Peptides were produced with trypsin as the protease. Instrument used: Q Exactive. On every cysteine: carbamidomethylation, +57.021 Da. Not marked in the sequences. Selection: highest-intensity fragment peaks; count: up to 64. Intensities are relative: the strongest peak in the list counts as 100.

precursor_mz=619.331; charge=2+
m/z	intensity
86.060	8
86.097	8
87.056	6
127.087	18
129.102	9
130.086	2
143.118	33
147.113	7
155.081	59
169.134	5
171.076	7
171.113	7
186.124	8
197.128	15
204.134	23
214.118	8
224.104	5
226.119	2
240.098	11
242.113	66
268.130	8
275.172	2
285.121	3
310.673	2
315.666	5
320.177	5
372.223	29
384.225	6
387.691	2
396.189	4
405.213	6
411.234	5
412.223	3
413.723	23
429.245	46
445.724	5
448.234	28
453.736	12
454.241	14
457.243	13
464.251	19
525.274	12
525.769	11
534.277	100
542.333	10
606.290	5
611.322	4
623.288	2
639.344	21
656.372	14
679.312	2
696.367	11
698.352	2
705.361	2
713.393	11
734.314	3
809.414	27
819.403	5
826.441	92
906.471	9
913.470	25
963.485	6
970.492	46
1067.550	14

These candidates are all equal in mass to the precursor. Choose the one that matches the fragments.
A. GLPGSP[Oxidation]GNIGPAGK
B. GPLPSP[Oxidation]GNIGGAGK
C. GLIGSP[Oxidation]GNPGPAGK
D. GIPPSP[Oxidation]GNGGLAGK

Option A: GLPGSP[Oxidation]GNIGPAGK.

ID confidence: probable, 90%
Assigned peaks:
147.113  y1+
204.134  y2+
275.172  y3+
372.223  y4+
429.245  y5+
542.333  y6+
656.372  y7+
713.393  y8+
826.441  y9+
413.723  y9++
913.470  y10+
457.243  y10++
970.492  y11+
1067.550  y12+
534.277  y12++
171.113  b2+
412.223  b5+
525.274  b6+
809.414  b9+
963.485  b11+
129.102  y1-H2O+
130.086  y1-NH3+
186.124  y2-H2O+
639.344  y7-NH3+
320.177  y7-NH3++
696.367  y8-NH3+
405.213  y9-NH3++
448.234  y10-H2O++
525.769  y12-NH3++
679.312  b8-NH3+
143.118  a2+
384.225  a5+
127.087  int. PG-CO
155.081  int. PG
171.076  int. P[Oxidation]G
224.104  int. PGS-H2O
226.119  int. GPA
242.113  int. PGS
285.121  int. P[Oxidation]GN
86.097  Imm-L/I
87.056  Imm-N